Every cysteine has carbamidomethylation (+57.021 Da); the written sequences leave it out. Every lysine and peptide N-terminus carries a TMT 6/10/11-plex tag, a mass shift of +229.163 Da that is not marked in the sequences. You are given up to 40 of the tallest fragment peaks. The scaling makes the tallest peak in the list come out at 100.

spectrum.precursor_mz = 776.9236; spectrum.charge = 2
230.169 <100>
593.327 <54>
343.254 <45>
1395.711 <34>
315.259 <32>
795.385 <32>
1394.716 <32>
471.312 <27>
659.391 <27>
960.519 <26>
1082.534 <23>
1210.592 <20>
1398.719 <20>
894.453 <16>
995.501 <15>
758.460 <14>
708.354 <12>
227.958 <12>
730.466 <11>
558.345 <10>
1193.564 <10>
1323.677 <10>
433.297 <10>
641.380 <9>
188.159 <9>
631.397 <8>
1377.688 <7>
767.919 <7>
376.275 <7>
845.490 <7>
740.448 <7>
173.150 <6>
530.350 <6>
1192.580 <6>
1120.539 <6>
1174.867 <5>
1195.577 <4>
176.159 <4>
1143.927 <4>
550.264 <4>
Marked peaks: y(1) at 376.275, y(2) at 433.297, y(3) at 593.327, y(4) at 708.354, y(5) at 795.385, y(6) at 894.453, y(7) at 995.501, y(8) at 1082.534, y(9) at 1210.592, b(1) at 343.254, b(2) at 471.312, b(3) at 558.345, b(4) at 659.391, b(5) at 758.460, b(6) at 845.490, b(7) at 960.519, b(8) at 1120.539, y(9)-H2O at 1192.580, y(9)-NH3 at 1193.564, b(4)-H2O at 641.380, b(5)-H2O at 740.448, a(1) at 315.259, a(3) at 530.350, a(4) at 631.397, a(5) at 730.466, precursor-H2O²⁺ at 767.919, cleaved tag at 230.169
Shortlist:
  IQSTVSDCGK, 99%
Mods: only the fixed ones; Elemental formula: C59[13C]8H115N15[15N]2O22S; Theoretical neutral mass: 1551.8332 Da; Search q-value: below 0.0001; Precursor neutral mass: 1551.833 Da; Residues whose order the peaks leave open: none

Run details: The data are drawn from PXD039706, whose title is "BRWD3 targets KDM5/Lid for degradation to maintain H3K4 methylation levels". Species sampled: Drosophila melanogaster. Conditions of this sample: material: embryos; time: 18-24 h after egg laying; extract: anti-HA immunoprecipitation; mixed conditions: BRWD3-HA IP and Oregon-R control IP, 3 replicates each. The digest was prepared with trypsin. The spectra come from Orbitrap Fusion, and fragmentation was by HCD.